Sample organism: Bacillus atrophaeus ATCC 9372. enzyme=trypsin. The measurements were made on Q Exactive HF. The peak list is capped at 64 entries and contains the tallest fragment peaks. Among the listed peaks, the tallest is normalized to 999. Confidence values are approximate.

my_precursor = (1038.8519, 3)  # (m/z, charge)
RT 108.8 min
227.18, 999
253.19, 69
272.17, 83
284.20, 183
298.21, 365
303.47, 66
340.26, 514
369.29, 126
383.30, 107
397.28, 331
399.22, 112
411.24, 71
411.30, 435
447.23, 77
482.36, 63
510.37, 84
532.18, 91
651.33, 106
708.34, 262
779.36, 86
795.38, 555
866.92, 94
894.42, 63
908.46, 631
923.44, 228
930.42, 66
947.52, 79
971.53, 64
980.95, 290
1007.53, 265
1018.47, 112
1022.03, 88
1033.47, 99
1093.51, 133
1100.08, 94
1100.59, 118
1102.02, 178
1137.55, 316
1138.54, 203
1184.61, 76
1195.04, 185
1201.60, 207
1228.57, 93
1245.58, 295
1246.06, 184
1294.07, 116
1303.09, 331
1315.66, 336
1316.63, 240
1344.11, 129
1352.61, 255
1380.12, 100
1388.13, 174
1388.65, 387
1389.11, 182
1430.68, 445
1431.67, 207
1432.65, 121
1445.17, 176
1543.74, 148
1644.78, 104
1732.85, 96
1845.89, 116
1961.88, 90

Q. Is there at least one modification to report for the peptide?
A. No, nothing to report.

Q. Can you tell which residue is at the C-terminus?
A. Arginine (R)

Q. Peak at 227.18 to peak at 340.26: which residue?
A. A gap of 113.08 fits leucine or isoleucine (L/I), residue mass 113.08.

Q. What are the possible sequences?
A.
  ILLAVDTDAELDNSTIDNGHVLSGGFSNAR (99%)

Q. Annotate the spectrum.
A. 447.23 = y4, 651.33 = y6, 708.34 = y7, 795.38 = y8, 908.46 = y9, 1007.53 = y10, 1201.60 = y12, 1315.66 = y13, 1430.68 = y14, 1543.74 = y15, 1845.89 = y18, 923.44 = y18(2+), 980.95 = y19(2+), 1102.02 = y21(2+), 1137.55 = y22(2+), 1195.04 = y23(2+), 1245.58 = y24(2+), 1303.09 = y25(2+), 1352.61 = y26(2+), 1388.13 = y27(2+), 227.18 = b2, 340.26 = b3, 411.30 = b4, 510.37 = b5, 1093.51 = y21-NH3(2+), 1294.07 = y25-H2O(2+), 1344.11 = y26-NH3(2+), 383.30 = a4, 284.20 = LAV internal, 298.21 = LLA internal, 397.28 = LLAV internal, 399.22 = LAVD internal

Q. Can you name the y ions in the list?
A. y4, y6, y7, y8, y9, y10, y12, y13, y14, y15, y18, y19, y21, y22, y23, y24, y25, y26 and y27.

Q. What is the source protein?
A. Stress response protein (BATR1942_11935, A0ABM5LZG3), residues 108 to 137.

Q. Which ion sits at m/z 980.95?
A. The peak at m/z 980.95 is assigned to y19(2+), which represents the last 19 residues (DNSTIDNGHVLSGGFSNAR), charge 2+.

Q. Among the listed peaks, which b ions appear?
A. b2, b3, b4 and b5.